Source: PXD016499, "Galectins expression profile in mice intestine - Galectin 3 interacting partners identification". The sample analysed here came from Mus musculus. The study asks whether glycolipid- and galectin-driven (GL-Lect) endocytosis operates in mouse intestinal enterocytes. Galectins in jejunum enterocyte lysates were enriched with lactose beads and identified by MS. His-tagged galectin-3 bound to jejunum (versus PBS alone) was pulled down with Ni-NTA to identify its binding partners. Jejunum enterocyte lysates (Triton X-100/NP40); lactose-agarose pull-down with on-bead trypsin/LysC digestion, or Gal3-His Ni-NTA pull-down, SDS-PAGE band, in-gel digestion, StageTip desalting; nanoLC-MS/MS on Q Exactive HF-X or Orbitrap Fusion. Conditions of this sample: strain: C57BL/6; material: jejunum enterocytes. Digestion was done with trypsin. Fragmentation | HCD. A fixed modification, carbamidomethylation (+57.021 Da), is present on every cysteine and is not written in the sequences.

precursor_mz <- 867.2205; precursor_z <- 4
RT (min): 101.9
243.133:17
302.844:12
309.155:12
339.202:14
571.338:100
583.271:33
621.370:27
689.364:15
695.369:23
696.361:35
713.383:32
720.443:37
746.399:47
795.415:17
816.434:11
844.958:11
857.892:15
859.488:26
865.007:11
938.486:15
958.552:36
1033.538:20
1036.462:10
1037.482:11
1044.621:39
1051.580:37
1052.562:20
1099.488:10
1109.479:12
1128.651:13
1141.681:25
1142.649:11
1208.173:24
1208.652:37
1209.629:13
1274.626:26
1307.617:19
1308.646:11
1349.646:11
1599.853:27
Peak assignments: -
ID: unidentified
Measured neutral mass: 3464.853 Da